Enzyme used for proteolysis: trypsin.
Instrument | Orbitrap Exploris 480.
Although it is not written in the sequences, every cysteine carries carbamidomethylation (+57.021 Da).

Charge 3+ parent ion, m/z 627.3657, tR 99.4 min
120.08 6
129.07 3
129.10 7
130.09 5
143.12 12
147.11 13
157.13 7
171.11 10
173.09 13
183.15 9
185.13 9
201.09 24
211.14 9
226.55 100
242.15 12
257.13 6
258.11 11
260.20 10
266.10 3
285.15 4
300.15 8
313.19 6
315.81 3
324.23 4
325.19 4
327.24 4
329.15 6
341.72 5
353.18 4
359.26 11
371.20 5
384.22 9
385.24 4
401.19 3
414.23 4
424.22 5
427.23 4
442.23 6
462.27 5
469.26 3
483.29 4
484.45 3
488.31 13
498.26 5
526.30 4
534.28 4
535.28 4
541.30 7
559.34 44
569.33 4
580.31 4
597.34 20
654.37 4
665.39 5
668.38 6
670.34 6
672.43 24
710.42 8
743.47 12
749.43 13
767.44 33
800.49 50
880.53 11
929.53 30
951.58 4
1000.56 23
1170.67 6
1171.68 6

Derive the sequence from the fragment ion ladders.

The precursor, m/z 627.3657 with charge state 3+, has neutral mass 1879.075 Da.

The y ions, taken from the C-terminus, build up from water plus a proton (19.018):
y1 147.11: +128.09 = K
y2 260.20: +113.09 = L/I
y3 359.26: +99.06 = V
y4 488.31: +129.05 = E
y5 559.34: +71.03 = A
y6 672.43: +113.09 = L/I
y7 743.47: +71.04 = A
y8 800.49: +57.02 = G
y9 929.53: +129.04 = E
y10 1000.56: +71.03 = A
y12 1170.67: +170.11 = a gap that may be A + V, or G + L/I (this step gives no order)
Whole peptide (MH+) minus the last y ion: 709.41 = residues left unassigned

Stepping through the b ions from the N-terminus, beginning from a proton (1.007):
b2 171.11: +170.10 = a gap that may be A + V, or G + L/I (this step gives no order)
b 597.34: +426.23 = residues left unassigned
b 710.42: +113.08 = L/I
b 767.44: +57.02 = G
b 880.53: +113.09 = L/I

These steps get as far as [170.10 Da][426.23 Da]LGLAEGALAEVLK, leaving the gaps open. Each L may be isoleucine.

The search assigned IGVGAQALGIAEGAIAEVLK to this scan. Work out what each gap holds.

170.10 Da is IG, whose residues add up to 170.106.
426.23 Da is VGAQA, whose residues add up to 426.223.
Peptide mass: 1879.078 Da (calculated).

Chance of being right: 0.99
Matched peaks: internal GA (129.07); y1-H2O+ (129.10); y1-NH3+ (130.09); a2+ (143.12); y1+ (147.11); internal AL-CO (157.13); b2+ (171.11); internal AE-CO (173.09); internal AL (185.13); internal AE (201.09); internal ALG (242.15); internal GAQ (257.13); internal AEG (258.11); y2+ (260.20); internal GVGA (285.15); internal AEV (300.15); internal QAL (313.19); internal AEGA (329.15); y3+ (359.26); internal AQAL (384.22); y4+ (488.31); y5+ (559.34); b7-NH3+ (580.31); b7+ (597.34); y6+ (672.43); b8+ (710.42); y7+ (743.47); b9-H2O+ (749.43); b9+ (767.44); y8+ (800.49); b10+ (880.53); y9+ (929.53); y10+ (1000.56); y12+ (1170.67); y12+ 13C (1171.68)